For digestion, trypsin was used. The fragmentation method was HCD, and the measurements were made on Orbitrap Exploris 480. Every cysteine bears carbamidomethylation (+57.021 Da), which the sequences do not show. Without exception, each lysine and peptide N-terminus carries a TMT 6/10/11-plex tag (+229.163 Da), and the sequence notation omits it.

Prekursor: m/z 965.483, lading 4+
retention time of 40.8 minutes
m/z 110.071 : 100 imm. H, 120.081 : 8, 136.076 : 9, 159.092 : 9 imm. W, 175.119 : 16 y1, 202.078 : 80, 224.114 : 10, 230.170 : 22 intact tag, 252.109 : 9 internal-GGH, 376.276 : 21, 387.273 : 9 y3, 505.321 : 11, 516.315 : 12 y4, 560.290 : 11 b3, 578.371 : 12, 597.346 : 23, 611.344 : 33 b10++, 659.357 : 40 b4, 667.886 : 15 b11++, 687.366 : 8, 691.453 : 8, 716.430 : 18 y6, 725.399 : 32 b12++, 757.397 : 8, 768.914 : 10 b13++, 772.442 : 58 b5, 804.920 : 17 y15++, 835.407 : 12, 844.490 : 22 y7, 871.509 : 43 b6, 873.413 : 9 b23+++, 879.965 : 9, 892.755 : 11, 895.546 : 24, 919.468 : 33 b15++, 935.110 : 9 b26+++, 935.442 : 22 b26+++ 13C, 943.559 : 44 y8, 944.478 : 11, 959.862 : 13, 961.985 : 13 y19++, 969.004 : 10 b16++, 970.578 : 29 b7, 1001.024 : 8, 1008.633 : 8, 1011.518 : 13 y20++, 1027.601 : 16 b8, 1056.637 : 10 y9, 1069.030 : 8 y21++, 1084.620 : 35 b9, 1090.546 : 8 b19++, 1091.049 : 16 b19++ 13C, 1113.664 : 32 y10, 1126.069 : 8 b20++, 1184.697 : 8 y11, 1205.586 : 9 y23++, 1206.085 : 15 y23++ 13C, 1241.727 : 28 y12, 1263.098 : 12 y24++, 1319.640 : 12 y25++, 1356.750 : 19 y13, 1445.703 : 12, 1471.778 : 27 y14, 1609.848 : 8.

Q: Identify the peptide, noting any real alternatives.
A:
  DQSVIVVGGHLDSWDVGEGAHDDGAGIVQSIEVLR, probability 90%

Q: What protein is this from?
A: Carboxypeptidase Q (EG352_01595, A0AAD1DT97, Chryseobacterium indologenes), residues 268 to 302 (not unique: other genes encoding it, 3).

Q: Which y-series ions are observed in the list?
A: y1, y3, y4, y6, y7, y8, y9, y10, y11, y12, y13, y14, y15, y19, y20, y21, y23, y24 and y25.